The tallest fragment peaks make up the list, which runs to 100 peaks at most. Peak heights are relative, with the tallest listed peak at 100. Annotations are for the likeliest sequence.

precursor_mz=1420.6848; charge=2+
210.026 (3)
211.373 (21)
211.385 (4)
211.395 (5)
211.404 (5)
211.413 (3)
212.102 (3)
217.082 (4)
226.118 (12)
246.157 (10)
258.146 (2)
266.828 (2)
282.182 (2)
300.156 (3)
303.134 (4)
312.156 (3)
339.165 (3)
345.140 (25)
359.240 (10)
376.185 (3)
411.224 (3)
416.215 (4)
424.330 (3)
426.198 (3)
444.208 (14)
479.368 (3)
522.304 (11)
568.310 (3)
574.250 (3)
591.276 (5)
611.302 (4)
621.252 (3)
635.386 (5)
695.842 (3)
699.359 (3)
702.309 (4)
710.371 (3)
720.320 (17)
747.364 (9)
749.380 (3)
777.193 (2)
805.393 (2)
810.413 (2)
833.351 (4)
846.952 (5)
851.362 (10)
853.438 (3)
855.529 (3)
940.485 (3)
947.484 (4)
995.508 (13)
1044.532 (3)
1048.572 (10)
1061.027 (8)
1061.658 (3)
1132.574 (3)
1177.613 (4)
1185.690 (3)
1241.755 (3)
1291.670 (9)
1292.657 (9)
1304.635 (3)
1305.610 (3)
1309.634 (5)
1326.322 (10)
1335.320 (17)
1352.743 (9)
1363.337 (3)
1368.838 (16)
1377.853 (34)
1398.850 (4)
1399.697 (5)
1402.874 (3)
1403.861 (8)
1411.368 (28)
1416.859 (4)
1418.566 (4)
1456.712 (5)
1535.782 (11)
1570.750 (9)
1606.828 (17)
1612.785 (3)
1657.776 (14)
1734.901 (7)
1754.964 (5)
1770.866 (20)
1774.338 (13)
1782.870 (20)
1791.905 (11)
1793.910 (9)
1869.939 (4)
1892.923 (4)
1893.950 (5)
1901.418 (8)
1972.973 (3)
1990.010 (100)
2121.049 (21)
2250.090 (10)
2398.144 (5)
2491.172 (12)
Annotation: b2 217.082, y2 246.157, b3 345.140, y3 359.240, VFE internal 376.185, a4 416.215, b4-H2O 426.198, b4 444.208, y4 522.304, b5-NH3 574.250, b5 591.276, y5 635.386, b6-H2O 702.309, b6 720.320, b7-H2O 833.351, b7 851.362, y19²⁺ 995.508, y9 1048.572, y20²⁺ 1061.027, y10 1177.613, y11 1291.670, y13 1535.782, y14 1606.828, y17 1791.905, y19-NH3 1972.973, y19 1990.010, y20 2121.049, y21 2250.090
Candidate: SEQVFEMPTGGAAIMNEGENLLYLAR, near certain
Formula: C123H194N32O41S2 | Error: +1.0 ppm | Matched intensity: 43% | Bonds covered: 16 of 25 | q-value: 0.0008 | Protein's organism: Synechocystis sp. | Stretches of unproven order: S1-E2, P8-T9, G10-A12, I14-M15, G18-L21, A25-R26

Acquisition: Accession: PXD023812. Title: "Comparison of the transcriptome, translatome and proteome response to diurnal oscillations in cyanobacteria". Material from Synechocystis sp. PCC 6803 substr. GT-I was analysed. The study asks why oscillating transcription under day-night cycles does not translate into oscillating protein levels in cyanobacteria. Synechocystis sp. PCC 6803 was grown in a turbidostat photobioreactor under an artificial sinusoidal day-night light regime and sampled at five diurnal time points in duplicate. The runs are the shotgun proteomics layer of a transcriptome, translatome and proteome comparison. Sample details: strain: PCC 6803 substrain GT-I; material: cells; medium: BG-11; setting: turbidostat photobioreactor, artificial day-night light regime, 7% CO2. The digestion used trypsin. The measurements used Q Exactive HF as the mass spectrometer and HCD for fragmentation.